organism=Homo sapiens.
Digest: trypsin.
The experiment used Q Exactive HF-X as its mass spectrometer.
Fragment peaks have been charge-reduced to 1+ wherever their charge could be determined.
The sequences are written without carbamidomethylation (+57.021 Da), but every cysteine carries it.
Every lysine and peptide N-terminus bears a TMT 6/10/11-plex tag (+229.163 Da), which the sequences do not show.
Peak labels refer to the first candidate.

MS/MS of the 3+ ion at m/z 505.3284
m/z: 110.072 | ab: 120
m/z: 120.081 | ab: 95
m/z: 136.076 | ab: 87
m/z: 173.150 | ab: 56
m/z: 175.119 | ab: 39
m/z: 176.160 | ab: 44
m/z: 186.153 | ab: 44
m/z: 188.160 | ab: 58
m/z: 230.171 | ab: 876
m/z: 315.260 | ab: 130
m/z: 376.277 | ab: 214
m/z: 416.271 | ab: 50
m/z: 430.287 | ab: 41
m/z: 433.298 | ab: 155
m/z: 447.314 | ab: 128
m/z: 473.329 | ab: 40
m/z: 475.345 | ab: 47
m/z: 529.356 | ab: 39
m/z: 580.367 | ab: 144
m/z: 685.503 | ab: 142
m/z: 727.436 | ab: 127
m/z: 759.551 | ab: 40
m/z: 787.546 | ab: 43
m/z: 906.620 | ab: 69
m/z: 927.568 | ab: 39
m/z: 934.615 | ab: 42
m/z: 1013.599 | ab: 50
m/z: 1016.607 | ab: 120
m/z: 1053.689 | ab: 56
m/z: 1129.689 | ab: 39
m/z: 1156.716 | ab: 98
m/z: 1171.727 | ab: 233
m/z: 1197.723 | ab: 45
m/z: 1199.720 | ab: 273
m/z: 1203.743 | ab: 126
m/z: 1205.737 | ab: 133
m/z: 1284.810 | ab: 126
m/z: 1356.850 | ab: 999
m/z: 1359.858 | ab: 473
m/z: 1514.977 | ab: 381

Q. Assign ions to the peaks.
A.
ion	m/z
y1	376.277
y2	433.298
y3	580.367
y4	727.436
y6	1171.727
b2	430.287
b3	787.546
b4	934.615
y2-NH3	416.271
a1	315.260
a3	759.551
a4	906.620
imm(F)	120.081
intact tag	230.171

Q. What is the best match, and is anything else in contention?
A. ISKFFGK (almost certain)

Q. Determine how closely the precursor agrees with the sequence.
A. Referenced to the computed m/z of 505.3285, the error is -0.2 ppm.